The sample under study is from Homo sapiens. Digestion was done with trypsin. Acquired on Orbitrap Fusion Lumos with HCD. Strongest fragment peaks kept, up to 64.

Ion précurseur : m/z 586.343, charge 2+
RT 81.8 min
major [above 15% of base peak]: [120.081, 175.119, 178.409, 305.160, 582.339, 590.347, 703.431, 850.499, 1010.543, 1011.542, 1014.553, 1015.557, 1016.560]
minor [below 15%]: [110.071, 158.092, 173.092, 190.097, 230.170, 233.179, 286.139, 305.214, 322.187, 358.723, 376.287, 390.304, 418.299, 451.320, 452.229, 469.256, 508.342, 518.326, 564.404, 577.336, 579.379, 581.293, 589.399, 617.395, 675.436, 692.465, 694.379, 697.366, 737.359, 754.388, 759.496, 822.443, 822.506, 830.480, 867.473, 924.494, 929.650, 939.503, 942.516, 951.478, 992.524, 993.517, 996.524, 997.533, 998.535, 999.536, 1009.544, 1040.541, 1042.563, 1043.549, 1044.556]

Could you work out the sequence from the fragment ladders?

The precursor, m/z 586.343 with charge state 2+, has neutral mass 1170.671 Da.

Reading the y ions from the C-terminus, with water plus a proton (19.018) as the start:
y1 175.119: +156.101 = R
y2 322.187: +147.068 = F
y3 469.256: +147.069 = F
y4 582.339: +113.083 = L/I
y5 697.366: +115.027 = D
y6 754.388: +57.022 = G
Gap between the last y ion and the whole peptide (MH+): 417.29 = L/I with the terminal +304.21

b series, reading in from the N-terminus, initial value a proton (1.007):
b1 418.299: +417.292 = L/I with the terminal +304.21
b3 590.347: +172.048 = a gap consistent with D + G
b4 703.431: +113.084 = L/I
b5 850.499: +147.068 = F
(MH+ - H2O) less the final b ion: 303.17 = a gap consistent with F + R

It matches (+304.21)-LGDLFFR, which is 1170.672 Da by calculation. Note that the steps do not separate L from I.

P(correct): 99%
Matched peaks: 120.081 (immonium F), 158.092 (y1-NH3), 175.119 (y1), 286.139 (internal-GDL), 305.160 (y2-NH3), 305.214 (cleaved tag), 322.187 (y2), 390.304 (a1), 418.299 (b1), 452.229 (y3-NH3), 469.256 (y3), 577.336 (precursor-H2O^2), 582.339 (y4), 590.347 (b3), 675.436 (a4), 697.366 (y5), 703.431 (b4), 737.359 (y6-NH3), 754.388 (y6), 822.506 (a5), 850.499 (b5)